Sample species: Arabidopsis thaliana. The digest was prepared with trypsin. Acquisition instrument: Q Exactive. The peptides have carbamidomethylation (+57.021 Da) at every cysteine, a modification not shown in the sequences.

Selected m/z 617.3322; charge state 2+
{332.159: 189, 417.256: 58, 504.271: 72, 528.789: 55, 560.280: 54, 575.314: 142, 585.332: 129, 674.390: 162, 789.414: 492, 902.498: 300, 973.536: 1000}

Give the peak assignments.
* 504.27 = y_4
* 575.31 = y_5
* 674.39 = y_6
* 789.41 = y_7
* 902.50 = y_8
* 973.54 = y_9
* 332.16 = b_3
* 560.28 = b_5
* 585.33 = p-CH4SO^2

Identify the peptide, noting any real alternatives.
IM(ox)AIDVASLER (0.99)

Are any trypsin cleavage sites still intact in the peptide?
There are none.

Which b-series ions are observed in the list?
b3 and b5.

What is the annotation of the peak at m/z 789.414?
m/z 789.414 is assigned as y_7, that is, the last 7 residues (DVASLER), charge 1+.